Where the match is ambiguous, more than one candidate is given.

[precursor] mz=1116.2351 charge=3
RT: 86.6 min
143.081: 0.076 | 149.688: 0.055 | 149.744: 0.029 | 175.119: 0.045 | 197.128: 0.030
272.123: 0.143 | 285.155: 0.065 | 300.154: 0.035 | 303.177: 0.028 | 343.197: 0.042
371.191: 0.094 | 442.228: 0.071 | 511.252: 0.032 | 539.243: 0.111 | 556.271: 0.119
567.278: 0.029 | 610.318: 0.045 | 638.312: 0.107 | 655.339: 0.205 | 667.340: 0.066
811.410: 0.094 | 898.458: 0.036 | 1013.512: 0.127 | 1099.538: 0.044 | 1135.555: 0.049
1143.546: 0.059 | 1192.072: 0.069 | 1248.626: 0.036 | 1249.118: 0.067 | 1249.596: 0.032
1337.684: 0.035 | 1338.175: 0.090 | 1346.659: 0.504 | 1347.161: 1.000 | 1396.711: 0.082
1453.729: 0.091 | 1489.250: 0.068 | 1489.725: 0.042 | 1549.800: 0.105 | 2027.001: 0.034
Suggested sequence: AAEVANVPVINAGDGPGQHPTQALLDMYTIQR (90%)
Theoretical neutral mass: 3345.6776 Da | Error: +1.8 ppm | Intensity explained: 42% | Cleavages seen: 14 of 31 | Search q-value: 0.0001 | Neutral mass: 3345.683 Da | Order not fixed by the main ion series: P8-V9, N11-A12, G13-D14, G15-H19, P20-D26, M27-I30
Assignments: [(655.34, "b7"), (272.12, "b3"), (1013.51, "y18++"), (556.27, "b6"), (539.24, "b6-NH3"), (638.31, "b7-NH3"), (1549.80, "y13"), (371.19, "b4"), (811.41, "y6"), (143.08, "b2"), (442.23, "b5"), (1192.07, "y22++"), (1249.12, "y23++ M+1"), (285.16, "VAN internal"), (175.12, "y1"), (1099.54, "y20++"), (343.20, "a4"), (1248.63, "y23++"), (300.15, "AEV internal"), (197.13, "VP internal"), (303.18, "y2")]

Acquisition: Material from Marchantia polymorpha was analysed. Recorded for this sample: run type: fraction series; material: thallus with rhizoids; pooled conditions: Tak-1, Tak-2, Mpfer-1, Mpmri-1; extract: strong cation exchange fractionation; fraction: SCX fraction 7. Digestion of the proteins employed trypsin. Instrument = Q Exactive Plus; fragmentation = HCD.